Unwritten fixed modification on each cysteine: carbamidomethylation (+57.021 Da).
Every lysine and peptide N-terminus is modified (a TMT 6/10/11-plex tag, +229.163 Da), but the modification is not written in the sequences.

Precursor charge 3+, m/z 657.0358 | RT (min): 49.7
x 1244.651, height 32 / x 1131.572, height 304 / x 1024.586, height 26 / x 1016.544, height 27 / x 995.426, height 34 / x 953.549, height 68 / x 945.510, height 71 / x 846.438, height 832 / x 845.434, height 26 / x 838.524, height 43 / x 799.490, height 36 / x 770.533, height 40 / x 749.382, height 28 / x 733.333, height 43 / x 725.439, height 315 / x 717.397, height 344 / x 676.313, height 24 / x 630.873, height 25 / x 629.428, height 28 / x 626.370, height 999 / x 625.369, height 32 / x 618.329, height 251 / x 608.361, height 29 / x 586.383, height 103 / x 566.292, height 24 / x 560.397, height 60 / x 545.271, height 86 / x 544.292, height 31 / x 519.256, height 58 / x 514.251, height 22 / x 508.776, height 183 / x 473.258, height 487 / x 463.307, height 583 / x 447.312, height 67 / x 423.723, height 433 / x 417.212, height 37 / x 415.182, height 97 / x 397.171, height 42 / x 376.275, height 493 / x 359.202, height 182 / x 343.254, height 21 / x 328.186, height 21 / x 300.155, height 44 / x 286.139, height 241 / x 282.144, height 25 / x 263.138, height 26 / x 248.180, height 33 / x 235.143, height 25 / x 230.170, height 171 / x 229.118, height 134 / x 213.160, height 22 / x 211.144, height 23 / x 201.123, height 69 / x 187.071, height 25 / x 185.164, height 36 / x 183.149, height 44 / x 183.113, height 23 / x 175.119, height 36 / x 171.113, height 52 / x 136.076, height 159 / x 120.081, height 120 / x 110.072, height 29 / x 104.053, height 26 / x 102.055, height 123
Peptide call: SSDVVEVADLVYSK
Est. probability: 99%
PTMs: only the fixed ones
Formula: C82[13C]8H147N17[15N]2O29
Error: +1.8 ppm
Matched intensity: 70%
Cleavages seen: 11 of 13
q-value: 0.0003
Protein match: ATP phosphoribosyltransferase (hisG, A0A6P1ZJL5)
Location: 80-93
Taxon: Oceanidesulfovibrio marinus
Neutral mass: 1968.086 Da
Peptide ends: one end was not made by the enzyme
Matched peaks: y1+ 376.275, y2+ 463.307, y3+ 626.370, y4+ 725.439, y5+ 838.524, y6+ 953.549, y7+ 1024.586, b3+ 519.256, b4+ 618.329, b5+ 717.397, b6+ 846.438, b7+ 945.510, b8+ 1016.544, b9+ 1131.572, b10+ 1244.651, y3-H2O+ 608.361, internal VA 171.113, internal LV-CO 185.164, internal AD 187.071, internal VE-CO 201.123, internal LV 213.160, internal VE 229.118, internal VY-CO 235.143, internal VY 263.138, internal EVA-H2O 282.144, internal VAD 286.139, internal EVA 300.155, internal VVE 328.186, internal EVAD 415.182, imm. E 102.055, imm. Y 136.076, tag ion 230.170

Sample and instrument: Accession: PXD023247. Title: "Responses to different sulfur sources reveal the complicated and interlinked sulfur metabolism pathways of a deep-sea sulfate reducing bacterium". Sample origin: Oceanidesulfovibrio marinus. Sample conditions: run type: fraction series; strain: CS1; material: cells. Cleaved with trypsin. Instrument: Q Exactive Plus (fragmentation by HCD).